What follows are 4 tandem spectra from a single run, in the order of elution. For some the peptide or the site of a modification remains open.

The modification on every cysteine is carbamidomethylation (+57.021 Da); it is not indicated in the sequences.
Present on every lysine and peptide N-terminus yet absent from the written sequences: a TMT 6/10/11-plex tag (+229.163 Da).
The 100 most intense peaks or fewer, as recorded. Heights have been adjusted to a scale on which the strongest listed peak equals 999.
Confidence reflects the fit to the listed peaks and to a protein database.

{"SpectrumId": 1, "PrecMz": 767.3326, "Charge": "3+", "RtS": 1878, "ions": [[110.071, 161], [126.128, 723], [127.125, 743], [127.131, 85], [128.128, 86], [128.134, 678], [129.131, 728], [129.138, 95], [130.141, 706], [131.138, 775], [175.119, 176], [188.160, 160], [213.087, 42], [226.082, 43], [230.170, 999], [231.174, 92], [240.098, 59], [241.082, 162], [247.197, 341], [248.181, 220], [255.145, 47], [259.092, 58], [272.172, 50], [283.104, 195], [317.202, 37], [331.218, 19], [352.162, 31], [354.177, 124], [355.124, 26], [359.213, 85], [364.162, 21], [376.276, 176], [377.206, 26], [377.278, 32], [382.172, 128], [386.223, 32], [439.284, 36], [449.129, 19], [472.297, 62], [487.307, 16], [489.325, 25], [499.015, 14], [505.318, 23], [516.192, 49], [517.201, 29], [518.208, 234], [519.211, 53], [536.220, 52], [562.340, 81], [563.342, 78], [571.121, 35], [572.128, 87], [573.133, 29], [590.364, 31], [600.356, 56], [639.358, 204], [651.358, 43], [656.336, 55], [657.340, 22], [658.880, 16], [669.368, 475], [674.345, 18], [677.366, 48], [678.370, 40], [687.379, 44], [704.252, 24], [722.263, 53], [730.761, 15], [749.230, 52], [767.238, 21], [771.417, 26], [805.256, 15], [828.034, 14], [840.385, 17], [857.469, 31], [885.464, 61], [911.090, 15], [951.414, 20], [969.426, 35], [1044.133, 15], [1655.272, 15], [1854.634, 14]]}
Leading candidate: EIQNGNLHES[Phospho]DS[Phospho]ESVPR, probability 0.60; else EIQNGNLHES[Phospho]DSES[Phospho]VPR, probability 0.30
The peaks do not settle the modification site.
From protein: Kinectin (KTN1, Q86UP2)
Neutral mass: 2298.976 Da
Annotated peaks, assuming the first: y(1) at 175.119 | y(2) at 272.172 | b(1) at 359.213 | b(2) at 472.297 | b(3) at 600.356 | b(5) at 771.417 | b(6) at 885.464 | y(2)-NH3 at 255.145 | y(6)-H3PO4 at 656.336 | a(1) at 331.218 | a(6) at 857.469 | immonium H at 110.071 | cleaved tag at 230.170 | tag reporter at 126.128 | tag reporter at 127.125 | tag reporter at 127.131 | tag reporter at 128.128 | tag reporter at 128.134 | tag reporter at 129.131 | tag reporter at 129.138 | tag reporter at 130.141 | tag reporter at 131.138 | cleaved tag+i at 231.174 | y(6)-H3PO4+i at 657.340

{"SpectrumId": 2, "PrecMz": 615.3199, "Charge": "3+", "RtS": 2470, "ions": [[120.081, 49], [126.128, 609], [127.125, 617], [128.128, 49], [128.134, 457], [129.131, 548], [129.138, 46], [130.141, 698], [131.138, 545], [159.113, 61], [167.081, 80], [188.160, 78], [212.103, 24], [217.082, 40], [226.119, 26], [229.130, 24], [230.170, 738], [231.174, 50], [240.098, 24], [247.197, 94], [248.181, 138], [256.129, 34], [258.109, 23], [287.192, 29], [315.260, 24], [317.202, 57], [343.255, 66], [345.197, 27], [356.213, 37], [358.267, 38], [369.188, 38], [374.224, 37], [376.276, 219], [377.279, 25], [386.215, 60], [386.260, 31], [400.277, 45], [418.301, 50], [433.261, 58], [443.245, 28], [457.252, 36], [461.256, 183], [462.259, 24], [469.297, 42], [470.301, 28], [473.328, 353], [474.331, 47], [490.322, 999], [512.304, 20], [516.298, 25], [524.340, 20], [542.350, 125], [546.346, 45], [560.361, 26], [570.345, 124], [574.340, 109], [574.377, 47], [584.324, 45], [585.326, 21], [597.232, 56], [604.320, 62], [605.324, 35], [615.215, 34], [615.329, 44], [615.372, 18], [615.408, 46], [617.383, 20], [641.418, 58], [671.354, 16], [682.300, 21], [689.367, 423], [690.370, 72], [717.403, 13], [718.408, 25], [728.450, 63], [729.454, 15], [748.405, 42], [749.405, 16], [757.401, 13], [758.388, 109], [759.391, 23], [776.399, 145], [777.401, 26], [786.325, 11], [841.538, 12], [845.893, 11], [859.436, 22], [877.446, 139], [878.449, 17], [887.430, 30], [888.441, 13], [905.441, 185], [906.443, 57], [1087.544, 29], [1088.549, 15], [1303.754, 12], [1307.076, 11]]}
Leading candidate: SGSLDSELSVS[Phospho]PK, probability 0.85; else SGSLDSELS[Phospho]VSPK, probability 0.10
The peaks do not settle the modification site.
Chemical formula: C70[13C]8H133N16[15N]2O30P
From protein: A-kinase anchor protein 13 (AKAP13, Q12802)
Neutral mass: 1842.938 Da
Order not shown by the fragments: L8-S11
Annotated peaks, assuming the first: y(1) at 376.276 | y(2) at 473.328 | b(1) at 317.202 | b(2) at 374.224 | b(3) at 461.256 | b(4) at 574.340 | b(5) at 689.367 | b(6) at 776.399 | b(7) at 905.441 | y(1)-H2O at 358.267 | y(3)-H3PO4 at 542.350 | y(4)-H3PO4 at 641.418 | y(5)-H3PO4 at 728.450 | y(6)-H3PO4 at 841.538 | b(2)-H2O at 356.213 | b(3)-H2O at 443.245 | b(5)-H2O at 671.354 | b(6)-H2O at 758.388 | b(7)-H2O at 887.430 | b(9)-H2O at 1087.544 | a(3) at 433.261 | a(4) at 546.346 | a(6) at 748.405 | a(7) at 877.446 | cleaved tag at 230.170 | tag reporter at 126.128 | tag reporter at 127.125 | tag reporter at 128.128 | tag reporter at 128.134 | tag reporter at 129.131 | tag reporter at 129.138 | tag reporter at 130.141 | tag reporter at 131.138 | cleaved tag+i at 231.174 | y(1)+i at 377.279 | b(3)+i at 462.259 | y(2)+i at 474.331 | b(5)+i at 690.370 | y(5)-H3PO4+i at 729.454 | a(6)+i at 749.405 | b(6)-H2O+i at 759.391 | b(6)+i at 777.401 | a(7)+i at 878.449 | b(7)-H2O+i at 888.441 | b(7)+i at 906.443 | b(9)-H2O+i at 1088.549

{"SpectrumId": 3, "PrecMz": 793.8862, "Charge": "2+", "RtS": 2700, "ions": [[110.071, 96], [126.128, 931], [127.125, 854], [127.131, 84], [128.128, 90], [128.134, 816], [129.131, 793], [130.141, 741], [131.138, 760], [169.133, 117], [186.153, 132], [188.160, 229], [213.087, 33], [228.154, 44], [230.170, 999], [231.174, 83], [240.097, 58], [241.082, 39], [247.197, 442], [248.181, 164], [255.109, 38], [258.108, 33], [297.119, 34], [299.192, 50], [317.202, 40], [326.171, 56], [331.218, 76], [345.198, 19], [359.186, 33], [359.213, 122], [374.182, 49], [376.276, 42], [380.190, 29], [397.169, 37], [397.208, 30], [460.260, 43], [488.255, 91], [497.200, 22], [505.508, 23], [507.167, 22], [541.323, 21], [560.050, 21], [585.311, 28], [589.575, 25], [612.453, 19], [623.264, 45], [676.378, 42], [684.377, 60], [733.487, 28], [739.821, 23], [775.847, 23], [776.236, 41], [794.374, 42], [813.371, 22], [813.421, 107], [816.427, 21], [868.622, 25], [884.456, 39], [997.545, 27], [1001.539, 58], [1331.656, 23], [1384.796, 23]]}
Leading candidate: EEPVEALTFS[Phospho]R, probability 0.60; else EEPVEALT[Phospho]FSR, probability 0.40
The peaks do not settle the modification site.
From protein: Latent-transforming growth factor beta-binding protein 1 (LTBP1, Q14766)
Neutral mass: 1585.758 Da
Annotated peaks, assuming the first: b(1) at 359.213 | b(2) at 488.255 | b(3) at 585.311 | b(4) at 684.377 | b(5) at 813.421 | b(6) at 884.456 | b(7) at 997.545 | y(6)-H3PO4 at 676.378 | y(9)-H3PO4 at 1001.539 | a(1) at 331.218 | a(2) at 460.260 | cleaved tag at 230.170 | tag reporter at 126.128 | tag reporter at 127.125 | tag reporter at 127.131 | tag reporter at 128.128 | tag reporter at 128.134 | tag reporter at 129.131 | tag reporter at 130.141 | tag reporter at 131.138 | cleaved tag+i at 231.174

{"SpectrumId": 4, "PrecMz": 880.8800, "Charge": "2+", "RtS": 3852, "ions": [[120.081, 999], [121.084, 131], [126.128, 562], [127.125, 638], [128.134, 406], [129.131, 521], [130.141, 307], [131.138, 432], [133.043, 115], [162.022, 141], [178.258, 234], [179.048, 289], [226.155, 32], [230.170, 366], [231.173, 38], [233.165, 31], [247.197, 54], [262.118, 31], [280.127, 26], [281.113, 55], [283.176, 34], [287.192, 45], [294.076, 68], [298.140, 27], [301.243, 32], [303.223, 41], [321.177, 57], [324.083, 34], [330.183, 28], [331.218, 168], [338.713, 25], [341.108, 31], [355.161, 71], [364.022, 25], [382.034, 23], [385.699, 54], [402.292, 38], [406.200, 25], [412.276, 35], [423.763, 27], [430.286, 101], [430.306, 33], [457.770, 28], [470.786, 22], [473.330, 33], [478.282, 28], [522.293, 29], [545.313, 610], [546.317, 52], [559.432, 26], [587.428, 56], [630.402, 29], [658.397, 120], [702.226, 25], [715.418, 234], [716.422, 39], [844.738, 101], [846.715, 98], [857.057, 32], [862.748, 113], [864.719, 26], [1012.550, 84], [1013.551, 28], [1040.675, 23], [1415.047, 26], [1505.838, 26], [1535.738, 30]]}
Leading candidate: TVDLGIS[Phospho]DLEDDC, probability 0.99
Chemical formula: C66[13C]4H115N15[15N]O32PS
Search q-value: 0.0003
From protein: ATP-dependent RNA helicase DDX55 (DDX55, Q8NHQ9)
Neutral mass: 1759.745 Da
Order not shown by the fragments: I6-D11
Annotated peaks: y(1) at 179.048 | y(2) at 294.076 | b(1) at 331.218 | b(2) at 430.286 | b(3) at 545.313 | b(4) at 658.397 | b(5) at 715.418 | b(2)-H2O at 412.276 | b(8)-H3PO4 at 1012.550 | a(1) at 303.223 | a(2) at 402.292 | a(4) at 630.402 | immonium C(cam) at 133.043 | cleaved tag at 230.170 | tag reporter at 126.128 | tag reporter at 127.125 | tag reporter at 128.134 | tag reporter at 129.131 | tag reporter at 130.141 | tag reporter at 131.138 | cleaved tag+i at 231.173 | b(3)+i at 546.317 | b(5)+i at 716.422 | b(8)-H3PO4+i at 1013.551

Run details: The material is from Homo sapiens. Experimental condition: strain: SGBS; material: preadipocyte cells; extract: TiO2-enriched phosphopeptides; multiplexed conditions: control and GPR146 knockdown, 3 replicates each. Digestion was done with trypsin. Fragmentation was carried out by HCD, with Orbitrap Fusion Lumos as the instrument.